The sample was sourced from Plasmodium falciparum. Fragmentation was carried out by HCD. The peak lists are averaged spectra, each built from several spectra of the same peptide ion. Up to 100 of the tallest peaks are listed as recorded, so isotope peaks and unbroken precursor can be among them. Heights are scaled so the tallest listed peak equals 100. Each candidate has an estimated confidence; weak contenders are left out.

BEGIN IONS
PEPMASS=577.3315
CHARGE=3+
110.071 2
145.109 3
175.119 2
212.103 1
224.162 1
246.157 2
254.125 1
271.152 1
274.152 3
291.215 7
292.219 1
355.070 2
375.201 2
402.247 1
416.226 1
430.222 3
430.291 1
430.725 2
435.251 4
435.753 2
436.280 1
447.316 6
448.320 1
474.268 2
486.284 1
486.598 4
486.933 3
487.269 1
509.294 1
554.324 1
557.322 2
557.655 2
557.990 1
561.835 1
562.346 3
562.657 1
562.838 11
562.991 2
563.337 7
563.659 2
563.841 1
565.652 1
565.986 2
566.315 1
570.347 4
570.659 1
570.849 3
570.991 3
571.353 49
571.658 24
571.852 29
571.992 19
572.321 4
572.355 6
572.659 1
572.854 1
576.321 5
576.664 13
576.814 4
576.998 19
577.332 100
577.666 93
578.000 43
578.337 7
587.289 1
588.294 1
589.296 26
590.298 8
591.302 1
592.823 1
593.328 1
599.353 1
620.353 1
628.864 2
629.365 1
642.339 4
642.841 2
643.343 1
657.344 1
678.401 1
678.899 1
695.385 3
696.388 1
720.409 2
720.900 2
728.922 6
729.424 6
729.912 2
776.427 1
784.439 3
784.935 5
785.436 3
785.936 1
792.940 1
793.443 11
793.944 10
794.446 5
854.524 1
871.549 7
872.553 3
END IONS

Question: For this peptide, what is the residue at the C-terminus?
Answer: K (lysine).

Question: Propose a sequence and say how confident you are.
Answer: (+144.10)-ETVDNRPLVDRK(+144.10) (confidence 99%)

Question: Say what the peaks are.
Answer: prec^3+ at 577.332, prec^3+ M+1 at 577.666, y8^2+ at 571.353, prec^3+ M+2 at 578.000, y8^2+ M+1 at 571.852, b4 at 589.296, prec-17^3+ at 571.658, prec-17^3+ M+1 at 571.992, y8-17^2+ at 562.838, b4 M+1 at 590.298, y6 at 871.549, y8-17^2+ M+1 at 563.337, prec^3+ M+3 at 578.337, y1 at 291.215, y2 at 447.316, y11^2+ at 728.922, y8^2+ M+2 at 572.355, y11^2+ M+1 at 729.424, prec-17^3+ M+2 at 572.321, b10^2+ at 642.339, b6^2+ at 430.222, cleaved tag at 145.109, y3 at 562.346, y6 M+1 at 872.553, b1 at 274.152, b10^2+ M+1 at 642.841, b6^2+ M+1 at 430.725, a1 at 246.157, b3 at 474.268, b2 at 375.201, y9^2+ at 628.864, y8-17^2+ M+2 at 563.841, int(NR) at 271.152, y2-17 at 430.291, y6^2+ at 436.280, y2^2+ at 224.162, y10^2+ at 678.401, b4 M+2 at 591.302, y11^3+ at 486.284, y6-17 at 854.524, y9-17^2+ at 620.353, y10^2+ M+1 at 678.899, y2 M+1 at 448.320, b10^2+ M+2 at 643.343, y8^2+ M+3 at 572.854, y9^2+ M+1 at 629.365, prec-17^3+ M+3 at 572.659, y1 M+1 at 292.219